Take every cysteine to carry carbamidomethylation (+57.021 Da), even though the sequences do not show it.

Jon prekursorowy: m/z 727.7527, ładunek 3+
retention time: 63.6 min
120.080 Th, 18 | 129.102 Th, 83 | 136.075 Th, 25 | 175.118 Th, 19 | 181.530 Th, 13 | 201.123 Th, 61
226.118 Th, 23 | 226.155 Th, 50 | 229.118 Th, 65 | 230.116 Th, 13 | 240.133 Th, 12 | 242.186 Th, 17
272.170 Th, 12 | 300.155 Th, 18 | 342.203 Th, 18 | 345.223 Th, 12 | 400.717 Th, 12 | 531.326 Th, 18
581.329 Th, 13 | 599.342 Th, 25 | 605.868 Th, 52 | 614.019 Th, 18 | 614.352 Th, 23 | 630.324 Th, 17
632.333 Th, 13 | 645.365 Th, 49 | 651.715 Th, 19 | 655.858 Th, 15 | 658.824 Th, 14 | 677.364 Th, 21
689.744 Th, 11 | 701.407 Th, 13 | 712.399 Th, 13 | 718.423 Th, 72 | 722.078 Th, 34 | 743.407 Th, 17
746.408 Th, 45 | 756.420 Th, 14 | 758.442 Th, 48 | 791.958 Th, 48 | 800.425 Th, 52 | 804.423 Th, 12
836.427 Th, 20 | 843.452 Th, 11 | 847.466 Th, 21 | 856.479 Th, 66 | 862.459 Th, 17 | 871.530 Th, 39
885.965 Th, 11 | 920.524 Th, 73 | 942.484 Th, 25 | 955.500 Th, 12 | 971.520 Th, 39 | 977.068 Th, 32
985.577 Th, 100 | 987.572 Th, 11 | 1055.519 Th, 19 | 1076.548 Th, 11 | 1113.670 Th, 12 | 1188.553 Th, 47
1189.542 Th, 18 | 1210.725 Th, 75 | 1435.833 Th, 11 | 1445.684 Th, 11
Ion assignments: 175.118 (y1+ +R), 345.223 (y3+ +IG), 531.326 (y5+ +SV), 645.365 (y6+ +N), 758.442 (y7+ +L), 871.530 (y8+ +L), 985.577 (y9+ +N), 1113.670 (y10+ +K), 1210.725 (y11+ +P), 605.868 (y11++), 1435.833 (y13+ +PQ), 718.423 (y13++), 791.958 (y14++ +F), 856.479 (y15++ +E), 920.524 (y16++ +K), 614.019 (y16+++), 977.068 (y17++ +L), 651.715 (y17+++), 229.118 (b2+ +DL), 342.203 (b3+ +L), 599.342 (b5+ +KE), 746.408 (b6+ +F), 843.452 (b7+ +P), 971.520 (b8+ +Q), 655.858 (b11++ +PKN), 712.399 (b12++ +L), 847.466 (y15-H2O++), 581.329 (b5-H2O+), 201.123 (a2+), 722.078 (prec-NH3+++), 226.118 (int PQ), 226.155 (int PK), 242.186 (int LK), 120.080 (imm F), 614.352 (y16+++ isotope)
Top candidate: DLLKEFPQPKNLLNSVIGR
Match probability: 99%
Molecular formula: C99H165N27O28
Intensity explained: 69%
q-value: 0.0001
Protein match: ATP-dependent RNA helicase DHX30 (DHX30, Q7L2E3)
Species: Homo sapiens
Precursor neutral mass: 2180.236 Da

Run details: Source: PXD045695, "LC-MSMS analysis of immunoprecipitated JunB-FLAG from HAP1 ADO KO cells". Sample: Homo sapiens. Recorded for this sample: strain: HAP1; material: cells; genotype: ADO knockout, transfected with JUNB-FLAG plasmid; health: chronic myelogenous leukemia derived cell line; treatment: non-targeting control siRNA; dose: 25 nM siRNA; medium: IMDM; extract: JUNB-FLAG immunoprecipitation (Flag-Trap), Arg-C digest. Spectra from Orbitrap Eclipse, fragmentation method HCD.